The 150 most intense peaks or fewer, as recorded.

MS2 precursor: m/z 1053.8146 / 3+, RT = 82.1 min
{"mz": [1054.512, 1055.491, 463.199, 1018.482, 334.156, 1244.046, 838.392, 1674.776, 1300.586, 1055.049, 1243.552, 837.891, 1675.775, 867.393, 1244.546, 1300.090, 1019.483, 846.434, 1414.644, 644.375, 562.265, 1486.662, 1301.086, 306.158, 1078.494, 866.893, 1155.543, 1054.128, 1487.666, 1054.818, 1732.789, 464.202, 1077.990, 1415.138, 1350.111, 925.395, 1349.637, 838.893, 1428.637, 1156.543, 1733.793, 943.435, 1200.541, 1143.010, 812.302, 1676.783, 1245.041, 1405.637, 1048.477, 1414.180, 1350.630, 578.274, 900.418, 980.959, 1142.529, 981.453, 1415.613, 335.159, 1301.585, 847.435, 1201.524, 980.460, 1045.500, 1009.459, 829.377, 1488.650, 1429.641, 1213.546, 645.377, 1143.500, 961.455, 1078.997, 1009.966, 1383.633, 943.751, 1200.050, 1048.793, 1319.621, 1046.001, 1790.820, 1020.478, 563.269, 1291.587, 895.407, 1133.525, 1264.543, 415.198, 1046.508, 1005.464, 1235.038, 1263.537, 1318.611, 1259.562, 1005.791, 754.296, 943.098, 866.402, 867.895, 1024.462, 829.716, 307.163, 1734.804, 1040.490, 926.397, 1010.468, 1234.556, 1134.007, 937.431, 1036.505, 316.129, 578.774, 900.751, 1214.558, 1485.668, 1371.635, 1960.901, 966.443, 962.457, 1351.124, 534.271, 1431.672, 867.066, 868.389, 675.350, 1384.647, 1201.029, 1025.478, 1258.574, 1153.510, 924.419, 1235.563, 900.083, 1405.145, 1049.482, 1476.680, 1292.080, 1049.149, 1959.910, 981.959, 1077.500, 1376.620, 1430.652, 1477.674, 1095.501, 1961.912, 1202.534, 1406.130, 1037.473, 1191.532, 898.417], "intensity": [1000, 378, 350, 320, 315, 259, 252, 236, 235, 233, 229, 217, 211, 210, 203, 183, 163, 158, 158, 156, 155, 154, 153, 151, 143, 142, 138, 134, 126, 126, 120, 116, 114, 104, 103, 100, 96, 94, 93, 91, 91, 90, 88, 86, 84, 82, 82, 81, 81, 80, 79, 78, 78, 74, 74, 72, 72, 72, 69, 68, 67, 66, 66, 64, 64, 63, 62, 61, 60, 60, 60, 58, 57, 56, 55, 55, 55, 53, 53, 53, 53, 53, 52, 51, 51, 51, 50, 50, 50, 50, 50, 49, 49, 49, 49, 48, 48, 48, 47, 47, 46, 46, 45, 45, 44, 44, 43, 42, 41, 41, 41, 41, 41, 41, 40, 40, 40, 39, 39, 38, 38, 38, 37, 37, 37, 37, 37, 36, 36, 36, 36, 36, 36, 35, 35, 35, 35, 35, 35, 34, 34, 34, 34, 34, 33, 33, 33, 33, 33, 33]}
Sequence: FWEVISDEH[Carbamidomethyl]GIDPTGTYHGDSDLQLDR (70%); alternatively none of these (30%)
Ion assignments: 463.199: b3, 1018.482: y9, 334.156: b2, 838.392: y15++ 13C, 1674.776: y15, 837.891: y15++, 1675.775: y15 13C, 1019.483: y9 13C, 846.434: y7, 644.375: y5, 562.265: b4, 306.158: a2, 1155.543: y10, 464.202: b3 13C, 838.893: y15++ 13C2, 1156.543: y10 13C, 1200.541: b9, 1676.783: y15 13C2, 1405.637: y25-NH3++ 13C, 578.274: y10++, 980.959: y18++ 13C, 981.453: y18++ 13C2, 335.159: b2 13C, 847.435: y7 13C, 980.460: y18++, 829.377: y15-NH3++, 645.377: y5 13C, 961.455: y8, 1319.621: y11 13C, 1020.478: y9 13C2, 563.269: b4 13C, 895.407: y16++, 415.198: int(WEV), 1318.611: y11, 307.163: a2 13C, 578.774: y10++ 13C, 1485.668: b12, 1960.901: y18 13C, 962.457: y8 13C, 534.271: a4, 675.350: b5, 1405.145: y25-NH3++, 1476.680: y13, 1959.910: y18, 981.959: y18++ 13C3, 1077.500: y19++, 1477.674: y13 13C, 1961.912: y18 13C2, 1406.130: y25-NH3++ 13C2

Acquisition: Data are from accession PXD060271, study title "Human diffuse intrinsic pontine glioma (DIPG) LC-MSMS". Taxon: Homo sapiens. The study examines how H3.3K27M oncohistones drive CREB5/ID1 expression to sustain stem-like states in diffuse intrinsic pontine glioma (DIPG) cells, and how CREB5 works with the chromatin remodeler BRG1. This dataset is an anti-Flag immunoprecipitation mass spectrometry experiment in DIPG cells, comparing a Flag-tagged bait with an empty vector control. The sample: material: cells; extract: anti-Flag immunoprecipitation. Protease for the digest: trypsin. Instrument and fragmentation method: Q Exactive HF, HCD.